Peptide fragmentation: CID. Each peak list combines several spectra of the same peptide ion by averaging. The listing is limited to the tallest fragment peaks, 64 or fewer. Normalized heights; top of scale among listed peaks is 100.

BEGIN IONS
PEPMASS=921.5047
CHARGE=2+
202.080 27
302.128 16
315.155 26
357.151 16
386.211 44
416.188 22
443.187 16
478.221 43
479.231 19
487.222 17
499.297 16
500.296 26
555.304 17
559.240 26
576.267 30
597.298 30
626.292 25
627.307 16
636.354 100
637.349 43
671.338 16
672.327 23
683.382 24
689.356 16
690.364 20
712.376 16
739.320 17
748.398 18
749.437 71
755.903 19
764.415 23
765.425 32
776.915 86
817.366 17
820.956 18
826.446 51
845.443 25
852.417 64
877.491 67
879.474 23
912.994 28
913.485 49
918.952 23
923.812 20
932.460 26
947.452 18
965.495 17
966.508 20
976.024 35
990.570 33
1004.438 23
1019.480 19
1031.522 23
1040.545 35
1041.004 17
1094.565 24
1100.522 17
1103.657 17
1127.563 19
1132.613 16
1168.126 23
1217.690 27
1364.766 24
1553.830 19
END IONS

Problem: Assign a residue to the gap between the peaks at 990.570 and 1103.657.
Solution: The gap is 113.087, which matches leucine or isoleucine (L/I), residue mass 113.084.

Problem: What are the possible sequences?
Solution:
1. SNIYFNLLQIHLNPR	confident, 99%

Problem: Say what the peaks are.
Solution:
  202.080 b(2)
  315.155 b(3)
  386.211 y(3)
  478.221 b(4)
  479.231 b(4) isotope
  499.297 y(4)
  636.354 y(5)
  637.349 y(5) isotope
  739.320 b(6)
  749.437 y(6)
  755.903 y(12)-NH3++
  764.415 y(12)++
  776.915 b(13)-H2O++
  820.956 y(13)++
  852.417 b(7)
  877.491 y(7)
  912.994 p-NH3++
  913.485 p-NH3++ isotope
  965.495 b(8)
  966.508 b(8) isotope
  990.570 y(8)
  1103.657 y(9)
  1217.690 y(10)
  1364.766 y(11)

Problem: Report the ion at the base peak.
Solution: The peak at m/z 636.354 comes from y(5), that is, the last 5 residues (HLNPR), charge 1+.

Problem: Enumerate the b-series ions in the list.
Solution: b2, b3, b4, b6, b7 and b8.

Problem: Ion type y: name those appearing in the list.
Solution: y3, y4, y5, y6, y7, y8, y9, y10, y11, y12 and y13.